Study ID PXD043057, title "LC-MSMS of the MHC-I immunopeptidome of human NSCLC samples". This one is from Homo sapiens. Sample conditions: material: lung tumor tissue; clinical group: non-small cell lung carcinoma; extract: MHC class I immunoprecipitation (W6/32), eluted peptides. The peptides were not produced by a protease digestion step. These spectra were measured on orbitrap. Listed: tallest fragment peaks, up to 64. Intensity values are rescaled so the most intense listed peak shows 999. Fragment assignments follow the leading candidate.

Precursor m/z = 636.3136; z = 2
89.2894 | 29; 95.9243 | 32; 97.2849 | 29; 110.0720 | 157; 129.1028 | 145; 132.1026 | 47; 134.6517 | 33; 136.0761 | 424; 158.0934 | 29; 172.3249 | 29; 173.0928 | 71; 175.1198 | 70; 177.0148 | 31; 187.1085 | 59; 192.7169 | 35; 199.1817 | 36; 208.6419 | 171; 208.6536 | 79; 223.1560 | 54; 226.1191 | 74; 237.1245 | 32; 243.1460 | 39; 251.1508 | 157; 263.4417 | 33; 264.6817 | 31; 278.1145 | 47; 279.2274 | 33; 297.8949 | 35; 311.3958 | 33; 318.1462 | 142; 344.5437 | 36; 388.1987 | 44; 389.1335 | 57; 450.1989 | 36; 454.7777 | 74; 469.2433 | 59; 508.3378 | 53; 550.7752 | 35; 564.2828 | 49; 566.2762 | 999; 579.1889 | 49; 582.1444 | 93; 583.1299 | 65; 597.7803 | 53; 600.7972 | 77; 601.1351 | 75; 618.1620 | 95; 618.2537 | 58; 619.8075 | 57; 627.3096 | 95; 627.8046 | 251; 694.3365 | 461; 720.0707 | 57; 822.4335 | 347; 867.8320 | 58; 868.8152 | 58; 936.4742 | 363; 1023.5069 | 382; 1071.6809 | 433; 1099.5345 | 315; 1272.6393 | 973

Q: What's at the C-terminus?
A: Residue: arginine (R).

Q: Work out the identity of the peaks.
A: 175.1198 -> y1, 566.2762 -> y4, 694.3365 -> y5, 822.4335 -> y6, 936.4742 -> y7, 1099.5345 -> y8, 600.7972 -> y9 2+, 173.0928 -> b2, 450.1989 -> b4, 158.0934 -> y1-NH3, 318.1462 -> b3-H2O, 627.3096 -> precursor-H2O 2+, 627.8046 -> precursor-NH3 2+, 226.1191 -> internal QP, 243.1460 -> internal NK, 278.1145 -> internal YN, 136.0761 -> immonium Y

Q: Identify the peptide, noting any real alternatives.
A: ATYNKQPMYR
Confidence: almost certain

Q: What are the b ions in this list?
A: b2 and b4.

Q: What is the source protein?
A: DNA (cytosine-5)-methyltransferase 3A (DNMT3A, Q9Y6K1), residues 357 to 366.